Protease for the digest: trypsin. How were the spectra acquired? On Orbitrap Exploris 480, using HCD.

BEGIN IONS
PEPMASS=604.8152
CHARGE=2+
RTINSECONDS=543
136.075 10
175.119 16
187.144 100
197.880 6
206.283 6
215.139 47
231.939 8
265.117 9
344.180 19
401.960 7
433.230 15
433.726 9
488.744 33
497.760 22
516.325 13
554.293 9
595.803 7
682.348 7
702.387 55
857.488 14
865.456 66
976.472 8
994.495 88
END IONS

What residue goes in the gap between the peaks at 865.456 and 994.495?
Taking the difference yields 129.039, in agreement with glutamate (E), residue mass 129.043.

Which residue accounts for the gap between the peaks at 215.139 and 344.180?
The distance between the peaks is 129.041, which fits the residue mass of glutamate (E), 129.043.

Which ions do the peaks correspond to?
ion	m/z
y1	175.119
y4	516.325
y6	702.387
y7	865.456
y7(2+)	433.230
y8	994.495
y9(2+)	554.293
b2	215.139
b3	344.180
y8-18(2+)	488.744
a2	187.144
imm. Y	136.075

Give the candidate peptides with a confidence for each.
1. TLEYGEVNKR (prob. 0.99)

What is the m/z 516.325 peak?
The ion y4 accounts for m/z 516.325: the last 4 residues (VNKR), charge 1+.